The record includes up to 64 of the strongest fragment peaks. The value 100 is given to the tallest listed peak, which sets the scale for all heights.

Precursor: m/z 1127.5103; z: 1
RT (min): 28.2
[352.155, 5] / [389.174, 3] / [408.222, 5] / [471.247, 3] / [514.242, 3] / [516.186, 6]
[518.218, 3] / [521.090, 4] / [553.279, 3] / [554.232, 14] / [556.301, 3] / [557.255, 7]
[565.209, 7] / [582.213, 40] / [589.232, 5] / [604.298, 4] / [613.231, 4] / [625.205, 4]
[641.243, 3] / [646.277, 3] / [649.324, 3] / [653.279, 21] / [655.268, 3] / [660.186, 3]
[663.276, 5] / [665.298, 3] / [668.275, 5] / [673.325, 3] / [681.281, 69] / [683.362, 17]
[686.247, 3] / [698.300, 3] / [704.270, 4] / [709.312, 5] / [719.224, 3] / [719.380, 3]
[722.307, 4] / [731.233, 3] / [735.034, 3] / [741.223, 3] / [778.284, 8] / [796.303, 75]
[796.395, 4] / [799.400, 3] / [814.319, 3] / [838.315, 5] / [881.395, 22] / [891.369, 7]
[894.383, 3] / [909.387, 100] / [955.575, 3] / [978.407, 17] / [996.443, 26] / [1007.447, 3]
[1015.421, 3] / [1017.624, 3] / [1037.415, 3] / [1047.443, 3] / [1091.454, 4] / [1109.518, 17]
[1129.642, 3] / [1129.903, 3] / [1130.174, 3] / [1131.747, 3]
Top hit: AEEDHVDLSL
ID confidence: 99%
Molecular formula: C47H74N12O20
Monoisotopic mass: 1126.5142 Da
Precursor mass error: -9.9 ppm
Share of listed intensity explained: 65%
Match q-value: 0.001
Observed mass: 1126.503 Da
Peak annotations:
352.16 → int DHV
582.21 → b(5)
653.28 → a(6)
663.28 → b(6)-H2O
681.28 → b(6)
683.36 → y(6)
778.28 → b(7)-H2O
796.30 → b(7)
881.40 → a(8)
891.37 → b(8)-H2O
909.39 → b(8)
978.41 → b(9)-H2O
1109.52 → parent-H2O

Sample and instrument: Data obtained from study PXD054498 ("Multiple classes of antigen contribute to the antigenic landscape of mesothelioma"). Sample organism: Homo sapiens. The sample: material: pleural effusion cells; clinical group: epithelioid malignant pleural mesothelioma; extract: HLA class I peptides (W6/32 immunoprecipitation). Protease: none. MS used: Bruker Daltonics timsTOF series.